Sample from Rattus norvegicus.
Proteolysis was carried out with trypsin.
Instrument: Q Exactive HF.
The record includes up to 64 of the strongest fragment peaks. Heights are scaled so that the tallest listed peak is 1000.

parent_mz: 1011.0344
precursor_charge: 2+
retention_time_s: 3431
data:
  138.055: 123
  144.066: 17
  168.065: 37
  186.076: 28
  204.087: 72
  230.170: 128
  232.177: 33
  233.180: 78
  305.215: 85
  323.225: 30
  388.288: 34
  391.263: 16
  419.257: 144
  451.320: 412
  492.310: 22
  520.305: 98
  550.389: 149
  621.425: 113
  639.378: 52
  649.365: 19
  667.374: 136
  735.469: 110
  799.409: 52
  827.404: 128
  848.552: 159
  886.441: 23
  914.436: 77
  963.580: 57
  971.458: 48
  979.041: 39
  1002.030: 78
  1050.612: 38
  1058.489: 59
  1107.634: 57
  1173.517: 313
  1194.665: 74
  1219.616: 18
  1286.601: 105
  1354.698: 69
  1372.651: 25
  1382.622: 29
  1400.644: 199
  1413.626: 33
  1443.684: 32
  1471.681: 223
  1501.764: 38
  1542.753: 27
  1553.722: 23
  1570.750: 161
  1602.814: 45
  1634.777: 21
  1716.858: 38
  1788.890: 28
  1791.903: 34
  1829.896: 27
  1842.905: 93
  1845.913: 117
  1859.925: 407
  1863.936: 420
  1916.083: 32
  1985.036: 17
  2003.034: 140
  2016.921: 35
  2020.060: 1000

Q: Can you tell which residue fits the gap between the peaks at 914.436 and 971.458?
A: That is a gap of 57.022, so it matches glycine (G) (residue mass 57.021).

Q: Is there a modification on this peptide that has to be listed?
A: Yes, the peptide is modified: a TMTpro tag on the N-terminus, carbamidomethylation on C4 and a TMTpro tag on K13.

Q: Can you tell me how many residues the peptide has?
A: 13 residues long.

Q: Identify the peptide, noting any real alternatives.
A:
1. (tmtpro)-NTFC(cam)SGSDLNAVK(tmtpro), 99%

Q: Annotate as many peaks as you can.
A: whole tag = 305.215, a1 = 391.263, b1 = 419.257, y1 = 451.320, a2 = 492.310, b2 = 520.305, y2 = 550.389, y3 = 621.425, a3 = 639.378, b3-H2O = 649.365, b3 = 667.374, y4 = 735.469, a4 = 799.409, b4 = 827.404, y5 = 848.552, a5 = 886.441, b5 = 914.436, y6 = 963.580, b6 = 971.458, precursor-H2O++ = 1002.030, y7 = 1050.612, b7 = 1058.489, y8 = 1107.634, b8 = 1173.517, y9 = 1194.665, b9 = 1286.601, y10 = 1354.698, a10 = 1372.651, b10-H2O = 1382.622, b10 = 1400.644, a11 = 1443.684, b11 = 1471.681, y11 = 1501.764, a12 = 1542.753, b12-NH3 = 1553.722, b12 = 1570.750, y12 = 1602.814